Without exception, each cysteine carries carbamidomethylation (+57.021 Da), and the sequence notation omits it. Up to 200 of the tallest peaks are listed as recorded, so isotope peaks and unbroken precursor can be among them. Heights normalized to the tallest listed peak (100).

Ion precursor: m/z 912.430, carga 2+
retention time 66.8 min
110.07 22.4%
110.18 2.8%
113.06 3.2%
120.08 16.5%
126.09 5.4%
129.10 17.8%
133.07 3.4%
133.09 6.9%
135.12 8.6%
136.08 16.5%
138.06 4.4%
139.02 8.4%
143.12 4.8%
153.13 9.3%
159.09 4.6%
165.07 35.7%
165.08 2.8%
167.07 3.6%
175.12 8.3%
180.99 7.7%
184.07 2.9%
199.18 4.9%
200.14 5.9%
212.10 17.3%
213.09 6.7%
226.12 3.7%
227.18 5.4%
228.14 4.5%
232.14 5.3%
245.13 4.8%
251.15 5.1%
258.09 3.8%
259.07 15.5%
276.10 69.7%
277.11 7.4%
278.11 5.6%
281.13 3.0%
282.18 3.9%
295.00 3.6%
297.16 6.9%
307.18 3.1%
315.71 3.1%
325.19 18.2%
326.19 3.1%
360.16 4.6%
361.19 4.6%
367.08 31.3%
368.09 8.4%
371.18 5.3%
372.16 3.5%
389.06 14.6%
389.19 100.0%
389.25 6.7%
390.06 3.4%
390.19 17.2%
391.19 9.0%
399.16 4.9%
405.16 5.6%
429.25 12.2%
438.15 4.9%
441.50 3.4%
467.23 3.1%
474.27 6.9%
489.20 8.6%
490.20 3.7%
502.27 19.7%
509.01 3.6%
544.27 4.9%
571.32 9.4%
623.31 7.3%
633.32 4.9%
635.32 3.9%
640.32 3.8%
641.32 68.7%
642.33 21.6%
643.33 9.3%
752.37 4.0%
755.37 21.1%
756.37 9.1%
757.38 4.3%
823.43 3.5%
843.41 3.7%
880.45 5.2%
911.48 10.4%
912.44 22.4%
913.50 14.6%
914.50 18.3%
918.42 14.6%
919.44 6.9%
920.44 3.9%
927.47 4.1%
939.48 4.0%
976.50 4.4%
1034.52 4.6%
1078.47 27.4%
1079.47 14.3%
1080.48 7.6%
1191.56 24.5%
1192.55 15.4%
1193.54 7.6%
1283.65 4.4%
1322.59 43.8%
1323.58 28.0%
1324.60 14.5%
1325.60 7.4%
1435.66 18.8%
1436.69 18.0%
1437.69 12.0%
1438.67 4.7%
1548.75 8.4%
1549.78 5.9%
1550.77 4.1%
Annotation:
| m/z | ion |
|---|---|
| 120.08 | immonium F |
| 135.12 | y1-H2O+ |
| 136.08 | immonium Y |
| 153.13 | y1+ |
| 199.18 | internal LI-CO |
| 212.10 | b2-CH4SO+ |
| 213.09 | internal PD |
| 227.18 | internal LI |
| 245.13 | internal IM |
| 258.09 | b2-H2O+ |
| 259.07 | b2-NH3+ |
| 276.10 | b2+ |
| 277.11 | b2+ isotope |
| 282.18 | y2+ |
| 325.19 | b3-CH4SO+ |
| 326.19 | b3-CH4SO+ isotope |
| 360.16 | internal PDF |
| 361.19 | a3+ |
| 371.18 | b3-H2O+ |
| 372.16 | b3-NH3+ |
| 389.19 | b3+ |
| 390.19 | b3+ isotope |
| 405.16 | internal MLC |
| 429.25 | y3+ |
| 438.15 | internal CYN |
| 489.20 | internal PDFE |
| 490.20 | internal PDFE isotope |
| 502.27 | b4+ |
| 544.27 | y4+ |
| 623.31 | y5-H2O+ |
| 633.32 | b5+ |
| 641.32 | y5+ |
| 642.33 | y5+ isotope |
| 643.33 | y5+ 2nd isotope |
| 755.37 | y6+ |
| 756.37 | y6+ isotope |
| 918.42 | y7+ |
| 1078.47 | y8+ |
| 1079.47 | y8+ isotope |
| 1080.48 | y8+ 2nd isotope |
| 1191.56 | y9+ |
| 1322.59 | y10+ |
| 1323.58 | y10+ isotope |
| 1435.66 | y11+ |
| 1548.75 | y12+ |
Top candidate: M(+15.99)QLIMLCYNPDFEK(+6.02) (high)
Mods: oxidation on M1 and a heavy SILAC label on K14; Elemental formula: C74[13C]6H124N18O24S3; Monoisotopic mass: 1822.8399 Da; Source protein: Glutathione S-transferase Mu 1 (Gstm1, P10649); Precursor neutral mass: 1822.845 Da

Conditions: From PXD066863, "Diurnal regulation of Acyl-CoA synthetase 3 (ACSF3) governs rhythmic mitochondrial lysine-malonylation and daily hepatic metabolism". The origin of the sample is Mus musculus. The study asks how the mitochondrial enzyme ACSF3 drives daily rhythms of protein lysine malonylation and hepatic metabolism. Livers from control shRNA and Acsf3 knockdown mice were collected around the clock, spiked with a common heavy SILAC liver reference, and malonylated peptides were enriched and quantified. Sample conditions: material: liver; genotype: Acsf3 knockdown (sh-Acsf3); time: 21 hour; extract: anti-malonyl-lysine antibody enrichment; spike-in: heavy SILAC liver reference mix. The proteins were cleaved with trypsin. Mass spectrometer Orbitrap Exploris 480, fragmentation HCD.